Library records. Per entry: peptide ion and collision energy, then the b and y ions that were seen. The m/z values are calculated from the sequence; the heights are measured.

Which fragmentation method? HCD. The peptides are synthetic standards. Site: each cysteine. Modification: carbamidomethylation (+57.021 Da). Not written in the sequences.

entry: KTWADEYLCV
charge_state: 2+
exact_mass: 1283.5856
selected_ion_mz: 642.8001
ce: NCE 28
m_z: [118.086, 278.117, 391.201, 447.703, 602.293, 731.336, 894.399, 1007.483, 1167.514]
i: [22, 94, 7, 5, 6, 21, 56, 100, 15]
ion: ["y1", "y2", "y3", "b7++", "b5", "b6", "b7", "b8", "b9"]

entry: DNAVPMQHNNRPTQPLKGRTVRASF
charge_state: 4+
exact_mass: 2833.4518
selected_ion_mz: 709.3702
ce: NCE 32
m_z: [166.086, 230.077, 301.114, 400.183, 616.367, 680.373, 693.715, 736.402, 779.447, 780.082, 812.433, 845.456, 869.135]
i: [1, 17, 23, 2, 1, 1, 3, 3, 1, 3, 100, 8, 4]
ion: ["y1", "b2", "b3", "b4", "y11++", "y6", "y18+++", "y19+++", "y14++", "y20+++", "y21+++", "y22+++", "y23+++"]

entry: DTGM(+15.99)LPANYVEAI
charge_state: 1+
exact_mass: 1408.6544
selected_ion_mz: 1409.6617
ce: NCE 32
m_z: [274.103, 421.139, 534.223, 631.276, 702.313, 816.356, 876.446, 979.419]
i: [16, 100, 50, 5, 9, 8, 21, 15]
ion: ["b3", "b4", "b5", "b6", "b7", "b8", "y8", "b9"]

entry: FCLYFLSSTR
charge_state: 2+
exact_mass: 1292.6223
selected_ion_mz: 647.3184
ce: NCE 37
m_z: [175.119, 276.167, 308.106, 363.199, 421.190, 450.231, 563.315, 584.254, 710.383, 873.446, 986.531, 1146.561]
i: [19, 5, 83, 9, 16, 33, 40, 2, 77, 100, 87, 11]
ion: ["y1", "y2", "b2", "y3", "b3", "y4", "y5", "b4", "y6", "y7", "y8", "y9"]

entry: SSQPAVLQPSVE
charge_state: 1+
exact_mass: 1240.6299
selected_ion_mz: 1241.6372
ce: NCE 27
m_z: [303.130, 431.214, 471.220, 559.272, 570.288, 672.356, 683.372, 811.431, 939.515, 1094.584]
i: [6, 66, 17, 35, 47, 10, 50, 100, 37, 11]
ion: ["b3", "y4", "b5", "y5", "b6", "y6", "b7", "b8", "y9", "b11"]

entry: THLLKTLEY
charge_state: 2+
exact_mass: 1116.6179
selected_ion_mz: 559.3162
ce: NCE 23
m_z: [182.081, 239.114, 311.124, 352.198, 404.258, 424.208, 465.282, 468.779, 508.792, 525.255, 593.377, 653.350, 694.425, 766.435, 807.509, 879.519, 936.551]
i: [24, 100, 9, 40, 2, 1, 13, 60, 33, 3, 4, 12, 4, 38, 11, 91, 21]
ion: ["y1", "b2", "y2", "b3", "b7++", "y3", "b4", "b8++", "y8++", "y4", "b5", "y5", "b6", "y6", "b7", "y7", "b8"]

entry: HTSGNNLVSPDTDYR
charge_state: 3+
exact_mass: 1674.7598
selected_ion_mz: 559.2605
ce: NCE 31
m_z: [175.119, 239.114, 249.109, 306.130, 326.146, 338.182, 362.672, 383.167, 383.672, 412.206, 427.188, 453.209, 455.723, 497.210, 554.257, 611.253, 669.284, 724.337, 766.337, 823.406, 853.369, 910.438, 952.437]
i: [4, 7, 1, 16, 2, 41, 11, 5, 25, 1, 8, 3, 2, 18, 20, 100, 15, 42, 40, 8, 83, 2, 32]
ion: ["y1", "b2", "b5++", "b6++", "b3", "y2", "b7++", "b4", "y6++", "b8++", "y7++", "y3", "b9++", "b5", "y4", "b6", "y5", "b7", "y6", "b8", "y7", "b9", "y8"]

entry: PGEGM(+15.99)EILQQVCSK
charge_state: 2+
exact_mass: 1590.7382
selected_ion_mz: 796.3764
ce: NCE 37
m_z: [147.113, 155.081, 234.145, 284.124, 341.146, 394.175, 488.181, 493.244, 617.224, 621.302, 730.308, 749.361, 843.392, 862.445, 971.450, 975.529, 1104.572]
i: [39, 53, 45, 29, 22, 100, 15, 45, 28, 31, 40, 17, 23, 39, 9, 17, 11]
ion: ["y1", "b2", "y2", "b3", "b4", "y3", "b5", "y4", "b6", "y5", "b7", "y6", "b8", "y7", "b9", "y8", "y9"]

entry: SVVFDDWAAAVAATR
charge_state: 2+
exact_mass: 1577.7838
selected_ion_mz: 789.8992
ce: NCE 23
m_z: [175.119, 187.108, 276.167, 286.176, 347.204, 418.241, 433.245, 517.309, 548.271, 588.346, 647.315, 659.383, 663.298, 696.849, 730.421, 746.383, 849.378, 916.500, 920.415, 991.452, 1031.527, 1062.489, 1146.554, 1161.557, 1232.595, 1293.622, 1303.632, 1392.691, 1404.679]
i: [8, 81, 19, 100, 37, 88, 19, 42, 14, 58, 24, 90, 22, 68, 94, 1, 12, 36, 13, 9, 32, 9, 55, 9, 4, 71, 2, 16, 1]
ion: ["y1", "b2", "y2", "b3", "y3", "y4", "b4", "y5", "b5", "y6", "y12++", "y7", "b6", "y13++", "y8", "y14++", "b7", "y9", "b8", "b9", "y10", "b10", "y11", "b11", "b12", "y12", "b13", "y13", "b14"]